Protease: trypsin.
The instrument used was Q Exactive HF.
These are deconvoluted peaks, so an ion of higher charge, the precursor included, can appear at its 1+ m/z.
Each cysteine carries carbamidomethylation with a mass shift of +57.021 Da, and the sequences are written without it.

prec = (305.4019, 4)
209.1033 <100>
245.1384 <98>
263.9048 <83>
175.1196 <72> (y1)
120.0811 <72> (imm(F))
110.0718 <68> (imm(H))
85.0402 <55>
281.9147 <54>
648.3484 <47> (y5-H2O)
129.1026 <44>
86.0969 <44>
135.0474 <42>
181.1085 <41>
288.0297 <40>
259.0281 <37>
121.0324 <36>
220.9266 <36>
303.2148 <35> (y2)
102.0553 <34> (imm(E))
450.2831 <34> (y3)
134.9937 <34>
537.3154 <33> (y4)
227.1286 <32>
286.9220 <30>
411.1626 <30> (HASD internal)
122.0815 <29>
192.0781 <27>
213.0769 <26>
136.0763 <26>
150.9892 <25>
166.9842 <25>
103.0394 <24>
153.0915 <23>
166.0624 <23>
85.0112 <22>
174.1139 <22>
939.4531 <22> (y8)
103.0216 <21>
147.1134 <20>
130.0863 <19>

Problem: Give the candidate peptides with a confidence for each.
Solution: AAHASDESFKR (almost certain)

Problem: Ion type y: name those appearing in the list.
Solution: y1, y2, y3, y4 and y8.

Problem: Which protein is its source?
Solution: Tricalbin-1 (TCB1, Q12466, Saccharomyces cerevisiae), residues 48 to 58.